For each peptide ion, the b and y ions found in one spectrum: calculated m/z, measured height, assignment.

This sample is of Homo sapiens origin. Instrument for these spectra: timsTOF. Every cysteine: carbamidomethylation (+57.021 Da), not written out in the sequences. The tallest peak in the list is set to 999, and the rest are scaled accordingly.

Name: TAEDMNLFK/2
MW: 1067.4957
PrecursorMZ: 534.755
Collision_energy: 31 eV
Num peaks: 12
294.181 204 y2
302.135 319 b3
407.265 310 y3
417.162 313 b4
521.308 479 y4
652.349 469 y5
662.245 147 b6
767.376 332 y6
775.329 147 b7
896.418 999 y7
922.398 153 b8
967.455 300 y8

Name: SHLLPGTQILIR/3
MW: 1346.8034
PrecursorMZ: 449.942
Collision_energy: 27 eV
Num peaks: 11
288.203 250 y2
338.182 109 b3
401.287 409 y3
449.279 233 y8++
451.266 207 b4
514.371 999 y4
530.811 196 b10++
548.319 98 b5
587.353 366 b11++
642.430 344 y5
800.499 159 y7

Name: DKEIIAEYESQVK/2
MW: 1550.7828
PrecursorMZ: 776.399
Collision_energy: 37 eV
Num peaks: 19
244.129 476 b2
246.181 266 y2
373.172 666 b3
486.256 625 b4
590.314 697 y5
599.340 999 b5
670.377 389 b6
753.378 430 y6
799.420 471 b7
882.420 440 y7
953.457 364 y8
962.483 574 b8
1066.542 748 y9
1091.526 451 b9
1178.558 451 b10
1179.626 400 y10
1306.616 420 b11
1308.668 266 y11
1405.685 415 b12

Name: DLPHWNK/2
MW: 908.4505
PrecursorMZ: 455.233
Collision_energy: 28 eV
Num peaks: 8
261.156 181 y2
447.235 280 y3
463.230 136 b4
584.294 193 y4
649.309 124 b5
681.347 999 y5
763.352 166 b6
794.431 84 y6

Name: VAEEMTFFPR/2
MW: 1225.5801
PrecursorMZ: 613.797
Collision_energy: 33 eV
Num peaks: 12
272.172 516 y2
300.155 472 b3
419.240 391 y3
429.198 386 b4
560.238 521 b5
566.309 364 y4
667.356 733 y5
798.397 472 y6
808.355 228 b7
927.439 532 y7
1056.482 999 y8
1127.519 440 y9

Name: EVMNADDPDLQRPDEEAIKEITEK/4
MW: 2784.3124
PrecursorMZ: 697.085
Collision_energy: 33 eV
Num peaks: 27
229.118 316 b2
360.159 474 b3
374.216 677 y6++
377.203 259 y3
430.758 752 y7++
466.277 999 y8++
474.202 253 b4
490.287 443 y4
545.239 367 b5
595.319 582 y10++
619.330 651 y5
701.359 689 y12++
747.425 272 y6
775.293 480 b7
843.439 607 y14++
860.509 468 y7
899.981 607 y15++
931.546 392 y8
957.494 310 y16++
1006.021 607 y17++
1063.534 778 y18++
1084.002 341 b19++
1121.048 487 y19++
1156.566 512 y20++
1205.066 234 b21++
1213.588 582 y21++
1401.711 228 y12

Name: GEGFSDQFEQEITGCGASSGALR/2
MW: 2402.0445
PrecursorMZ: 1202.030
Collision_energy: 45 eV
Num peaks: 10
416.262 789 y4
503.294 799 y5
593.220 558 b6
718.384 599 y8
868.347 789 b8
878.415 999 y9
935.436 379 y10
997.390 799 b9
1036.484 368 y11
1125.448 620 b10

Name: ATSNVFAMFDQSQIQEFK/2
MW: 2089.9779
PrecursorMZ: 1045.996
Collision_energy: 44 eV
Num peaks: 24
294.181 303 y2
374.167 588 b4
423.224 258 y3
473.235 548 b5
551.282 974 y4
620.304 999 b6
664.366 499 y5
691.341 919 b7
792.425 237 y6
822.381 368 b8
879.457 671 y7
969.450 210 b9
1007.516 74 y8
1084.477 155 b10
1122.543 698 y9
1212.535 83 b11
1269.611 292 y10
1299.567 131 b12
1400.651 629 y11
1427.626 83 b13
1471.689 74 y12
1540.710 140 b14
1618.757 154 y13
1668.769 191 b15

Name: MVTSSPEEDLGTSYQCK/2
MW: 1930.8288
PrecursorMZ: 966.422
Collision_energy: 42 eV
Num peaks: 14
307.143 896 y2
435.202 482 y3
506.228 907 b5
603.281 482 b6
685.297 666 y5
843.367 999 y7
956.451 746 y8
1071.478 678 y9
1089.477 620 b10
1247.546 448 b12
1329.563 804 y11
1426.615 562 y12
1513.647 700 y13
1600.680 643 y14

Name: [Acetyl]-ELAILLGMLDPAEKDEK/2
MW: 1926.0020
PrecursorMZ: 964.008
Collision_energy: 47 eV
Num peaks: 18
285.145 478 b2
356.182 410 b3
391.182 534 y3
469.266 999 b4
519.277 261 y4
582.350 875 b5
648.320 583 y5
695.434 428 b6
719.357 552 y6
752.455 261 b7
816.410 416 y7
883.496 316 b8
931.437 521 y8
1044.521 410 y9
1175.561 285 y10
1232.583 862 y11
1345.667 230 y12
1458.751 168 y13

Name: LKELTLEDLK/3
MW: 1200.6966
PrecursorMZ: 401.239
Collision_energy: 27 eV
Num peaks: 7
371.229 952 b3
375.224 803 y3
504.266 999 y4
585.361 411 b5
617.350 654 y5
698.445 504 b6
718.398 392 y6

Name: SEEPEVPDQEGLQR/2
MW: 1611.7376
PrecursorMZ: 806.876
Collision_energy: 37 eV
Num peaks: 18
217.082 343 b2
303.178 268 y2
346.124 239 b3
416.262 224 y3
443.177 231 b4
473.283 138 y4
572.220 265 b5
602.326 239 y5
671.288 999 b6
730.384 328 y6
942.464 895 y8
1011.427 395 b9
1041.532 332 y9
1140.469 194 b10
1170.575 231 y10
1267.628 242 y11
1310.575 283 b12
1396.670 242 y12

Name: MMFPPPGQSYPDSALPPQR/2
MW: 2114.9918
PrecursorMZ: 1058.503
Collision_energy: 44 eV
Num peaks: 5
400.230 480 y3
497.283 480 y4
768.436 609 y7
980.516 999 y9
1136.490 390 b10